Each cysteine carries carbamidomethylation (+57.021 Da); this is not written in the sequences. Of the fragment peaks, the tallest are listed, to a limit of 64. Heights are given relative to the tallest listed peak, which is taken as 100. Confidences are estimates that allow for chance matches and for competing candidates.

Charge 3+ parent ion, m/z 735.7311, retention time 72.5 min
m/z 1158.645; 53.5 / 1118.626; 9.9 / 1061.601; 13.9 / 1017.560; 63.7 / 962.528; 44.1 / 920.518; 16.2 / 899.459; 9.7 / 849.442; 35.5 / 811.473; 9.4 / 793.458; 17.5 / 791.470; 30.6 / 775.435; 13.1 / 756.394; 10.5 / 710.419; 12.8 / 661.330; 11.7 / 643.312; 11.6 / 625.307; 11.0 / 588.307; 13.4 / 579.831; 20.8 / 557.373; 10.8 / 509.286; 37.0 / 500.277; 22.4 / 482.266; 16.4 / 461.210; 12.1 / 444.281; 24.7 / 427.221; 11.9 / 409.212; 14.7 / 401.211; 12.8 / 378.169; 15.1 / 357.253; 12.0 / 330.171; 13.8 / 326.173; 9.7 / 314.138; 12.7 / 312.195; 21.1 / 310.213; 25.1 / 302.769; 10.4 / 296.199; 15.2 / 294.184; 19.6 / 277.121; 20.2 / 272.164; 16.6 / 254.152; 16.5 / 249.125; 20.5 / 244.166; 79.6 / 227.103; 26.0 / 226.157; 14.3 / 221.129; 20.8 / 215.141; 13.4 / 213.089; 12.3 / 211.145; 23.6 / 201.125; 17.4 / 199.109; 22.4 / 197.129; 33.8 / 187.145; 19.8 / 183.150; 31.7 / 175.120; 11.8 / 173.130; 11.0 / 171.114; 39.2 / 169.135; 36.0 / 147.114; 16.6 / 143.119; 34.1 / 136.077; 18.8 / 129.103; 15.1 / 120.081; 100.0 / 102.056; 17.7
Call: VATLDPITFETPESFISLPK, 99%
Modified residues: none | Theoretical neutral mass: 2204.1617 Da | Precursor error: +4.4 ppm | Explained intensity: 73% | Bonds covered: 14 of 19 | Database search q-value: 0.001 | Termini: one end was not made by the enzyme | Stretches of unproven order: V1-A2, L4-D5, P6-I7, F9-E10, S14-F15
Annotation: 102.06 Imm-E; 120.08 Imm-F; 129.10 y1-H2O; 143.12 a2; 147.11 y1; 171.11 b2; 173.13 internal-IS-CO; 183.15 internal-PI-CO; 187.15 internal-TL-CO; 197.13 internal-TL-H2O; 199.11 internal-TP; 201.13 internal-IS; 211.15 internal-PI; 213.09 internal-DP; 215.14 internal-TL; 221.13 internal-TF-CO; 226.16 y2-H2O; 227.10 internal-PE; 244.17 y2; 249.13 internal-TF; 254.15 b3-H2O; 272.16 b3; 277.12 internal-FE; 294.18 internal-PIT-H2O; 312.20 internal-PIT; 314.14 internal-PES; 326.17 internal-LDP; 330.17 internal-TLD; 357.25 y3; 378.17 internal-TFE; 427.22 internal-TLDP; 444.28 y4; 461.21 internal-PESF; 482.27 b5-H2O; 500.28 b5; 509.29 y9(2+); 557.37 y5; 588.31 internal-PITFE; 710.42 b7; 791.47 y7; 793.46 b8-H2O; 811.47 b8; 920.52 y8; 1017.56 y9; 1118.63 y10

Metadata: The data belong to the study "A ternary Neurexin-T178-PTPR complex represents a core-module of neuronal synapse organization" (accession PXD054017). The study covers Mus musculus and Rattus norvegicus. The digest was prepared with trypsin. Acquired with HCD fragmentation.